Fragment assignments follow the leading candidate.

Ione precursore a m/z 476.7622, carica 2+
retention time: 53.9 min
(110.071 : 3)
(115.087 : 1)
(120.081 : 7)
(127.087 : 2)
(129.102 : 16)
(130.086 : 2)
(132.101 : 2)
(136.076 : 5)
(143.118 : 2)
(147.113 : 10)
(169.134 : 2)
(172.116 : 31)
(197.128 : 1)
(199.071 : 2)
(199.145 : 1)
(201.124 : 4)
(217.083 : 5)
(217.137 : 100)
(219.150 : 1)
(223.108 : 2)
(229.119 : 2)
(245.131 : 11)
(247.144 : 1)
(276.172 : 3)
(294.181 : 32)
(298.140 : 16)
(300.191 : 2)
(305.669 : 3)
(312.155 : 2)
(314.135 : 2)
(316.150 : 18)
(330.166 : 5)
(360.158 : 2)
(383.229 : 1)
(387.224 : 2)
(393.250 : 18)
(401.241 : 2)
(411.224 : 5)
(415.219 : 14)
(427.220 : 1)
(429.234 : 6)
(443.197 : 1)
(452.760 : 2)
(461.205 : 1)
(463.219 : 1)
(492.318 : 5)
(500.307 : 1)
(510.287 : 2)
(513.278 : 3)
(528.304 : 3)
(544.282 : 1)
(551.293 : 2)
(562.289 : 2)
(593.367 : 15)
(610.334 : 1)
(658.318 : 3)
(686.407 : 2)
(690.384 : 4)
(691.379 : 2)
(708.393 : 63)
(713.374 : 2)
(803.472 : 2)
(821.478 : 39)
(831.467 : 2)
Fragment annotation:
imm. F: 120.081
y1-H2O: 129.102
y1-NH3: 130.086
y1: 147.113
int(DT-H2O): 199.071
int(VV): 199.145
int(TV): 201.124
int(DT): 217.083
a2: 217.137
int(VF-CO): 219.150
int(LD): 229.119
b2: 245.131
int(VF): 247.144
y2-H2O: 276.172
y2: 294.181
int(DTV-H2O): 298.140
int(TVV): 300.191
int(LDT-H2O): 312.155
int(DTV): 316.150
int(LDT): 330.166
b3: 360.158
y3: 393.250
int(DTVV): 415.219
int(LDTV): 429.234
b4-H2O: 443.197
b4: 461.205
y4: 492.318
y5: 593.367
y6-H2O: 690.384
y6: 708.393
y7-H2O: 803.472
y7: 821.478
First choice: MLDTVVFK (confident, 99%)
Elemental formula: C44H73N9O12S | Theoretical neutral mass: 951.5099 Da | Mass error: -0.1 ppm | Backbone bonds with an ion: 7 of 7 | Neutral mass: 951.510 Da | Residues the ladder does not order: none

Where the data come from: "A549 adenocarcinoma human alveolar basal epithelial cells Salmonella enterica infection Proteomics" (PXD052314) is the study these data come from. Species listed for the study: Escherichia coli and Homo sapiens. The sample: strain: A549; material: cells. No protease was used to prepare these peptides. Spectra were acquired by HCD fragmentation; the instrument was Orbitrap Exploris 480.